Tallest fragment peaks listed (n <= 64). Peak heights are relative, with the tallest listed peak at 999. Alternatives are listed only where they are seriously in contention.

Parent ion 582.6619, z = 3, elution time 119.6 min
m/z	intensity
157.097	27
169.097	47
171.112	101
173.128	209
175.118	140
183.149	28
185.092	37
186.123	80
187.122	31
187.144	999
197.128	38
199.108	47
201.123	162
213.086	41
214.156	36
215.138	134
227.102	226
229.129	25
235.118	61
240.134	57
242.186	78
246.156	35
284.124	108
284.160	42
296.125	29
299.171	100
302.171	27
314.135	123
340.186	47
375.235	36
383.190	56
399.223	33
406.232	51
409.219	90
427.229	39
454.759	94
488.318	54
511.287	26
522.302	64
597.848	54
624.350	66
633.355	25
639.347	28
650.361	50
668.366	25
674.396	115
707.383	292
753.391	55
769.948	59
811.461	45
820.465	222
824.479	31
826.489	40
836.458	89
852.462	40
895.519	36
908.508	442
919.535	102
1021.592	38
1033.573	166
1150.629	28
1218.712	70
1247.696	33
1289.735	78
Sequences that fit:
  GLQLSPEIPHWLVTR | 0.99
PTMs: none
Explained intensity: 28%
Bonds covered: 11 of 14
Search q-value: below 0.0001
Protein: ATPase regulatory factor involved in DnaA inactivation (hda, Q1LJ91)
Position in protein: 181-195
Order not fixed by the main ion series: G1-L2, L4-S5, V13-T14
Peak annotations: b2 at 171.112, y1 at 175.118, internal SPE-H2O at 296.125, b3 at 299.171, internal SPE at 314.135, internal PEI at 340.186, y3 at 375.235, y6^2 at 406.232, y7^2 at 454.759, y4 at 488.318, y10^2 at 624.350, y5 at 674.396, y6 at 811.461, y14-NH3^2 at 836.458, y7 at 908.508, y8 at 1021.592, y9 at 1150.629, y10 at 1247.696

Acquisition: Derived from Cupriavidus metallidurans CH34. The protein sample was treated with trypsin for digestion. Fragmentation: HCD; instrument: Orbitrap Exploris 480.